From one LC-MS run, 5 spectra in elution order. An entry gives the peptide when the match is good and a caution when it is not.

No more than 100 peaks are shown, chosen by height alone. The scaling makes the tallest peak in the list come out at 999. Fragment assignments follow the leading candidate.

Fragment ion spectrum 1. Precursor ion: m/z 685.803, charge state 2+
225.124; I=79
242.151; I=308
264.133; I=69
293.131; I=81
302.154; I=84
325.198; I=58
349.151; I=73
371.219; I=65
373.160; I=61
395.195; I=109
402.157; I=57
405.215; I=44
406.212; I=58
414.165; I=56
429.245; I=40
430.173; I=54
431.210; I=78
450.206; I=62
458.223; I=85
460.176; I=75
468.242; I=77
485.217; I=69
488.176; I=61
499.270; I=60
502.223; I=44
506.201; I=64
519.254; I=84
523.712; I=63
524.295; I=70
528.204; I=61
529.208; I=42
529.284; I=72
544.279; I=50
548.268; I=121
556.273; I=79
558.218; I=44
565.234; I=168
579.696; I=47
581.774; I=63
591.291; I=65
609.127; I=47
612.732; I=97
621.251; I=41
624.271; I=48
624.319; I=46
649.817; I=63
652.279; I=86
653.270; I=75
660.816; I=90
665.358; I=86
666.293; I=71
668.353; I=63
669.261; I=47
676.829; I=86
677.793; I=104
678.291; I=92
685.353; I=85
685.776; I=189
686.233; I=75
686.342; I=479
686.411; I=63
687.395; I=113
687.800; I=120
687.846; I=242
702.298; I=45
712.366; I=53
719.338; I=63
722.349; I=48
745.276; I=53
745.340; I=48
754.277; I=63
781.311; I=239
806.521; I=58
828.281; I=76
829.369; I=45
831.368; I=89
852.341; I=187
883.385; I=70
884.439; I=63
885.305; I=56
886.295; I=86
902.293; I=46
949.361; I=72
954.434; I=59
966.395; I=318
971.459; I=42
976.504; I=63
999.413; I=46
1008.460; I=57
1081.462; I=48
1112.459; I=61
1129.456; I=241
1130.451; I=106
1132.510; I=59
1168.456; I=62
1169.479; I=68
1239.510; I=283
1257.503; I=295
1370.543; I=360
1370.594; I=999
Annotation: y4 = 450.206, y5 = 565.234, y6 = 652.279, y7 = 781.311, y8 = 852.341, y9 = 966.395, y10 = 1129.456, y11 = 1257.503, b2 = 242.151, b3 = 405.215, b4 = 519.254, b6 = 719.338, y9-17 = 949.361, y11-18 = 1239.510, b2-17 = 225.124, b4-17 = 502.223, b6-17 = 702.298, prec = 1370.594, int. YNA = 349.151, y10+i = 1130.451
Sequences that fit:
* IQYNAESDGSMR (confidence 0.99)
Precursor neutral mass: 1369.591 Da | Stretches of unproven order: G9-R12

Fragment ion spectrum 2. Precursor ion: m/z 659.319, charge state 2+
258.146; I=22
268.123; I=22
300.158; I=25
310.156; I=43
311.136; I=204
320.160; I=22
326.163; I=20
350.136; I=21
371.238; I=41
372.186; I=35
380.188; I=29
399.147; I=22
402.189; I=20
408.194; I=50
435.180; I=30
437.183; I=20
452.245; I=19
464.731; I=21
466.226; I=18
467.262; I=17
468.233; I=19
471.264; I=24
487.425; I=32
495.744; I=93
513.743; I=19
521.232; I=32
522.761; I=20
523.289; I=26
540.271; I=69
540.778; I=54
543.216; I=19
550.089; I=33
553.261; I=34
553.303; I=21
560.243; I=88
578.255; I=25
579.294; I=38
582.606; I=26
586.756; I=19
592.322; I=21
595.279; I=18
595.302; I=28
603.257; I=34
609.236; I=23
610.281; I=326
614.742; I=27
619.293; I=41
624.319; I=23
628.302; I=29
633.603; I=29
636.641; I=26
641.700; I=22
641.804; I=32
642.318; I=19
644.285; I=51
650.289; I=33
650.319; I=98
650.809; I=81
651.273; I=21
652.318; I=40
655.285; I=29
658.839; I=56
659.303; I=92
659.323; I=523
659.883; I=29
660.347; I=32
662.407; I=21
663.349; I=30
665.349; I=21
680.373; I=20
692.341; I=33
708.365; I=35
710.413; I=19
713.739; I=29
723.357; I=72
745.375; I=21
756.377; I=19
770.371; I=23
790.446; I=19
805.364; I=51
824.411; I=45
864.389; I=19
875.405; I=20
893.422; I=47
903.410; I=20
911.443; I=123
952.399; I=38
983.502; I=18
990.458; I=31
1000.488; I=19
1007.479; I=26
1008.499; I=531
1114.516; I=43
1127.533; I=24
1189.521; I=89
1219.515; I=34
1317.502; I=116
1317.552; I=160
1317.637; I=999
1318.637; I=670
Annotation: none
Sequences that fit: unknown
Precursor neutral mass: 1316.623 Da

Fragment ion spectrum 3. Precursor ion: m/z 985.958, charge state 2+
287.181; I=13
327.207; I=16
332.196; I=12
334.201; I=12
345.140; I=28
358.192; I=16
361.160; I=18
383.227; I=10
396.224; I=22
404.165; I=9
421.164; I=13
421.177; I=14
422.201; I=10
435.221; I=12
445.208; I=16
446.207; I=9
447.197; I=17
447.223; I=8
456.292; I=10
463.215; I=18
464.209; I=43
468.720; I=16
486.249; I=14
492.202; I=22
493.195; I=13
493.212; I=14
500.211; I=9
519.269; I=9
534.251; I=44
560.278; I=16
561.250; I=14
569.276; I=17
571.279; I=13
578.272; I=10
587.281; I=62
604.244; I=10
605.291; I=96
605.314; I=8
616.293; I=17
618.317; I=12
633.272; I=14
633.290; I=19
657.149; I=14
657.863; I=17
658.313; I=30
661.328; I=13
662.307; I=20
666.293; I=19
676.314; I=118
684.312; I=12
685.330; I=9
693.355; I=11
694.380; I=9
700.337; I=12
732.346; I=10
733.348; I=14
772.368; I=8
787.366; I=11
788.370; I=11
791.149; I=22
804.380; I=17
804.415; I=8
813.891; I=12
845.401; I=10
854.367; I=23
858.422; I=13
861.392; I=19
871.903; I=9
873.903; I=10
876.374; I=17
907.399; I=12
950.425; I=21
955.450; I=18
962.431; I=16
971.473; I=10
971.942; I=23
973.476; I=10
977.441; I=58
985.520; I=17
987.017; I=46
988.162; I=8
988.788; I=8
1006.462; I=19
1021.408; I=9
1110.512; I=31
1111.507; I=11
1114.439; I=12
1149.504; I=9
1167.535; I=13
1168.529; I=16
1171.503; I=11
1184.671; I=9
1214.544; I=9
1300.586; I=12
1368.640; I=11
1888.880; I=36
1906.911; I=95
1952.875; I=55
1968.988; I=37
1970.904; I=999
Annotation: y4 = 486.249, y5 = 633.290, y10 = 1110.512, y11 = 1167.535, y15^2 = 813.891, y18^2 = 950.425, b4 = 345.140, b5 = 492.202, b6 = 605.291, b8 = 804.380, b9 = 861.392, y6-64 = 732.346, y11-18 = 1149.504, b6-18 = 587.281, b7-18 = 658.313, b8-17 = 787.366, prec-17^2 = 977.441, prec = 1970.904, y10+i = 1111.507, y11+i = 1168.529
Sequences that fit:
* AASDFLAQGGSLGYM[+15.9949]HAMK (confidence 0.85)
* something else (confidence 0.15)
Precursor neutral mass: 1969.901 Da | Stretches of unproven order: A2-D4, A7-Q8, G10-Y14, H16-K19

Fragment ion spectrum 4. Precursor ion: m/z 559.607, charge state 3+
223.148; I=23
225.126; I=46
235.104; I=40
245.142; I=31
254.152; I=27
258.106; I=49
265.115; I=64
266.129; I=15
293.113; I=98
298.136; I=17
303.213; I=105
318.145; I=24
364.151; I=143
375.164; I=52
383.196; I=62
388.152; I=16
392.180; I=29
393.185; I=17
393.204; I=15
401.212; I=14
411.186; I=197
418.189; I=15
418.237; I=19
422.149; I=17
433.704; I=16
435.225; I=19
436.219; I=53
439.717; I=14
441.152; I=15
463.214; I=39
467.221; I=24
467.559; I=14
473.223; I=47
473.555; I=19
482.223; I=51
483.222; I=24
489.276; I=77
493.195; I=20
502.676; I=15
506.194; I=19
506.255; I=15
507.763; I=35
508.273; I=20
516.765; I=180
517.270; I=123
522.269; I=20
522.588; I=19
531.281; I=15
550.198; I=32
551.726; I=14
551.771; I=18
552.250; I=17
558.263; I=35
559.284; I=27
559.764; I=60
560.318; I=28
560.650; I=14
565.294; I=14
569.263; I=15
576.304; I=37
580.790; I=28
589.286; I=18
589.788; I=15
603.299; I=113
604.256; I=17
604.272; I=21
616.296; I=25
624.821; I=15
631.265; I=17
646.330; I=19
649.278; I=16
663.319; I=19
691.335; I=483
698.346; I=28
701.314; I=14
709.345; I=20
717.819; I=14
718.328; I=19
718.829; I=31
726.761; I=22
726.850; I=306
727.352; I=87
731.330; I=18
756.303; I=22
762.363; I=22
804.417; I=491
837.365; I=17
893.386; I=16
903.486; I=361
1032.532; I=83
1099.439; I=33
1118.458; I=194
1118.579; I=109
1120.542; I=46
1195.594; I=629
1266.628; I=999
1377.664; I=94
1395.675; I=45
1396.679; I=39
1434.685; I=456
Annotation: y2 = 303.213, y3 = 418.237, y4 = 489.276, y4^2 = 245.142, y6 = 691.335, y7 = 804.417, y8 = 903.486, y9 = 1032.532, y9^2 = 516.765, y10 = 1195.594, y11 = 1266.628, y12 = 1395.675, y12^2 = 698.346, y13^2 = 726.850, b2 = 225.126, b4 = 411.186, b5 = 482.223, y3-17 = 401.212, y9-18^2 = 507.763, y12-18 = 1377.664, y13-18 = 1434.685, y13-17^2 = 718.328, a3 = 254.152, int. GEA = 258.106, int. YE-28 = 265.115, int. YE = 293.113, int. EAY = 364.151, int. YEV = 392.180, int. AYEV = 463.214, int. EAYE = 493.195, int. YEV+i = 393.185, b5+i = 483.222, y9^2+i = 517.270, y13-17^2+i = 718.829, y13^2+i = 727.352, y12+i = 1396.679
Sequences that fit:
* [-18.0106]-ELGEAYEVLSDADKR (confidence 0.75)
* something else (confidence 0.25)
Precursor neutral mass: 1675.799 Da

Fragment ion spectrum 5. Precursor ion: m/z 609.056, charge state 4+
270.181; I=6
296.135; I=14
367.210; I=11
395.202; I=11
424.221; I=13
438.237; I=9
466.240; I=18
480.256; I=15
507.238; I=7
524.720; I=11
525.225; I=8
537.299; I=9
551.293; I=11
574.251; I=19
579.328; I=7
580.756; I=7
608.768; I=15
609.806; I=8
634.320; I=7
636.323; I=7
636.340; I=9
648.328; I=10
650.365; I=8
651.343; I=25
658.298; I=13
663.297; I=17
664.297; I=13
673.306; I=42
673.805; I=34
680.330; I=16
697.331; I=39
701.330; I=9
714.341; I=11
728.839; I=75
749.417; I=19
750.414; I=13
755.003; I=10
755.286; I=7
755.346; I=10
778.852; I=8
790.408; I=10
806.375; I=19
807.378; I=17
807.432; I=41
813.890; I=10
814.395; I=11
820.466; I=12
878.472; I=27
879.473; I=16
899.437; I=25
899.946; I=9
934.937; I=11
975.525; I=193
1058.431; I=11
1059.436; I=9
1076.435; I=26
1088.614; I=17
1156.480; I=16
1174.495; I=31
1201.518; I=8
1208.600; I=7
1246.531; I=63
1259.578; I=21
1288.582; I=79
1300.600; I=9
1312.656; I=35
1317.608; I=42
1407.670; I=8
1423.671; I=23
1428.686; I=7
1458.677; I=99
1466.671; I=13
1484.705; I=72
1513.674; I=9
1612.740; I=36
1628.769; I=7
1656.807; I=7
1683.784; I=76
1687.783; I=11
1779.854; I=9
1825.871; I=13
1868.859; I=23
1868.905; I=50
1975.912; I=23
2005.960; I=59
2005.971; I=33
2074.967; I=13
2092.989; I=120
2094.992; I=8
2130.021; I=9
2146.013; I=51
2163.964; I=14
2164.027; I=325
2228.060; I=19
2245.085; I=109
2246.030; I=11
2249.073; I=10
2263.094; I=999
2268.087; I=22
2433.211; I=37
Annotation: y3 = 424.221, y4 = 537.299, y5 = 651.343, y7 = 807.432, y8 = 878.472, y9 = 975.525, y10 = 1088.614, y13^2 = 714.341, y14 = 1484.705, y17^2 = 899.437, y18 = 1868.905, y19 = 2005.971, y20 = 2092.989, y21 = 2164.027, y22 = 2263.094, b3 = 270.181, b7 = 636.340, b8 = 749.417, b9 = 820.466, b13 = 1246.531, b14^2 = 673.306, b15 = 1458.677, b17^2 = 813.890, b18 = 1683.784, y5-17 = 634.320, y7-17 = 790.408, y14-18 = 1466.671, y17-18 = 1779.854, y20-18 = 2074.967, y21-18 = 2146.013, y22-18 = 2245.085, prec = 2433.211, int. ASH = 296.135, int. VASH = 395.202, b14^2+i = 673.805, b8+i = 750.414, b17^2+i = 814.395, y8+i = 879.473, y17^2+i = 899.946
Sequences that fit:
* GIVASHALAEGDSVIPAGVNLNYK with a calcium ion in place of two protons (+37.947 Da); the site is not settled (confidence 0.90)
Precursor neutral mass: 2432.195 Da

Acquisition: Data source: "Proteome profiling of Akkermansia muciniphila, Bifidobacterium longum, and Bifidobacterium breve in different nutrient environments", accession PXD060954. In terms of species, the sample is from Akkermansia muciniphila ATCC BAA-835. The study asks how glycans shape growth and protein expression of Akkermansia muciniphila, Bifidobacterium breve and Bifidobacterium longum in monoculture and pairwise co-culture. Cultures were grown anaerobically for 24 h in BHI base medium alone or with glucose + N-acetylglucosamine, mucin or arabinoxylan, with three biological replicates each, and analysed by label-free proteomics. Experimental condition: strain: ATCC BAA-835; treatment: monoculture; medium: BHI base medium; material: cell pellet; time: 24 h. The sample was digested using trypsin. Instrument | timsTOF Pro.